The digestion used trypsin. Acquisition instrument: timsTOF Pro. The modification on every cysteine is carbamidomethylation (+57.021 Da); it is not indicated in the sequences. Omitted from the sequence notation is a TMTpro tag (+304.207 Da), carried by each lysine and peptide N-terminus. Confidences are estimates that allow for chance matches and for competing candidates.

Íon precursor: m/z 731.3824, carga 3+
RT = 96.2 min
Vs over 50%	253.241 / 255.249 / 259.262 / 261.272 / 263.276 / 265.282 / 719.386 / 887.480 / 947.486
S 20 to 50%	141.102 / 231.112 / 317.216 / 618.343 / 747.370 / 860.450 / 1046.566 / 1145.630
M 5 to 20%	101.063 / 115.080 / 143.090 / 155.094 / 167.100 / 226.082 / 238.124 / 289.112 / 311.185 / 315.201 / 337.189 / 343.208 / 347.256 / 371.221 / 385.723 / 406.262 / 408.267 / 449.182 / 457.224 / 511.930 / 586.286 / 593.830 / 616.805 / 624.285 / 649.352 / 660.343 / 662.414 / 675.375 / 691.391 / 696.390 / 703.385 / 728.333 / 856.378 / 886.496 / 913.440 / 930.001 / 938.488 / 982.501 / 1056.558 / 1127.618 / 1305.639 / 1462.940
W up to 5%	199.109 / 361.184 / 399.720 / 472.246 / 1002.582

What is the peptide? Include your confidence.
TPDTPACVVSLSGNQSVR (confidence 99%)

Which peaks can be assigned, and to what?
ion	m/z
y3-18	343.208
b1	406.262
y4-17	472.246
y5-17	586.286
b3	618.343
y6	660.343
a4	691.391
b4	719.386
y7	747.370
y8	860.450
b6	887.480
y9	947.486
y10	1046.566
y11-18	1127.618
y11	1145.630
y12	1305.639

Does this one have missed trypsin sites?
No.

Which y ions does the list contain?
y6, y7, y8, y9, y10, y11 and y12.

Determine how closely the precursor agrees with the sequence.
The calculated value is m/z 731.3815, and the resulting error is +1.2 ppm.

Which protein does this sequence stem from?
ATP-dependent 6-phosphofructokinase (Pfkl, A0A8C2M7T8), residues 328 to 345 (other genes whose proteins hold it: 1).